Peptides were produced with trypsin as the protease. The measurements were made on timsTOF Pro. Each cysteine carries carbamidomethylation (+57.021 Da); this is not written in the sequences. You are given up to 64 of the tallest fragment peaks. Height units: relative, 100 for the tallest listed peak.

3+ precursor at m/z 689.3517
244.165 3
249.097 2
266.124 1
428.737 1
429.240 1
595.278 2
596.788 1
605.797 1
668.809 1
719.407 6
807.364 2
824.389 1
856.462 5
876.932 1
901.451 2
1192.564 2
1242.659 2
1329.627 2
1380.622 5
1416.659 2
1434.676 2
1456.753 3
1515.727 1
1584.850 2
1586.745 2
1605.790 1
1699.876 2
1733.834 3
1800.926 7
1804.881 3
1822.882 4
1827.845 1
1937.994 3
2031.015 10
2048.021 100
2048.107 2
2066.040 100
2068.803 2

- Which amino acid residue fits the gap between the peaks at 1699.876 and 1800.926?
  gap=101.050; residue=threonine (T); residue mass=101.048

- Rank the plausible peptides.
  #1 QHTDKVDCLLHSVAFAPK, 99%

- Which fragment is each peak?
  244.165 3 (y2)
249.097 2 (b2-NH3)
266.124 1 (b2)
428.737 1 (y8 2+)
429.240 1 (y8 2+ isotope)
595.278 2 (n/a)
596.788 1 (b10-H2O 2+)
605.797 1 (b10 2+)
668.809 1 (n/a)
719.407 6 (y7)
807.364 2 (b7-NH3)
824.389 1 (b7)
856.462 5 (y8)
876.932 1 (n/a)
901.451 2 (n/a)
1192.564 2 (b10-H2O)
1242.659 2 (y11)
1329.627 2 (b11-H2O)
1380.622 5 (n/a)
1416.659 2 (b12-H2O)
1434.676 2 (b12)
1456.753 3 (y13)
1515.727 1 (b13-H2O)
1584.850 2 (y14)
1586.745 2 (n/a)
1605.790 1 (n/a)
1699.876 2 (y15)
1733.834 3 (b15-H2O)
1800.926 7 (y16)
1804.881 3 (b16-H2O)
1822.882 4 (b16)
1827.845 1 (n/a)
1937.994 3 (y17)
2031.015 10 (n/a)
2048.021 100 (n/a)
2048.107 2 (n/a)
2066.040 100 (parent)
2068.803 2 (n/a)

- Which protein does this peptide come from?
  Enoyl-[acyl-carrier-protein] reductase [NADH] (Amuc_1642, B2UM18), residues 84 to 101.

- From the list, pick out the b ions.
  b2, b7, b10, b12 and b16.

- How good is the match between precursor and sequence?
  Error -4.0 ppm vs. calculated m/z 689.3544.

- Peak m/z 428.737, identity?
  Peak m/z 428.737 -> y8 2+: the last 8 residues (HSVAFAPK), charge 2+.